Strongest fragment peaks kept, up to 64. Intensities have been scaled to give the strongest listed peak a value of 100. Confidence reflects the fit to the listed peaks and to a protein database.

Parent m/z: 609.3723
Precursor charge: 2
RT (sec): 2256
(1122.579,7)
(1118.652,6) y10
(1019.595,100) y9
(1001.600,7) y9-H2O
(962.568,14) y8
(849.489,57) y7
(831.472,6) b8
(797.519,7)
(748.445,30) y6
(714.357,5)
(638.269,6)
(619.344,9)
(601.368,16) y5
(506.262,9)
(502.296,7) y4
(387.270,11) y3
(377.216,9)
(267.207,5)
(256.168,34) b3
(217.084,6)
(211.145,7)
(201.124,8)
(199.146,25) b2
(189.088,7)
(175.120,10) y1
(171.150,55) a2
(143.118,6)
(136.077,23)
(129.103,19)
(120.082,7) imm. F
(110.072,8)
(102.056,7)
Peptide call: VVGLTFVDVLR
Match probability: 0.99
Not ruled out: nothing close
Chemical formula: C57H96N14O15
Calculated mass: 1216.7180 Da
Error: +9.9 ppm
Cleavages seen: 9 of 10
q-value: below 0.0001
Organism: Acididesulfobacillus acetoxydans

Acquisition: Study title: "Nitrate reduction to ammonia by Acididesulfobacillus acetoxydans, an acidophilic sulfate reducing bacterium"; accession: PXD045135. The sample was prepared from Acididesulfobacillus acetoxydans. Protease used: trypsin. Tandem mass spectra were obtained on Orbitrap Exploris 480 by means of HCD fragmentation.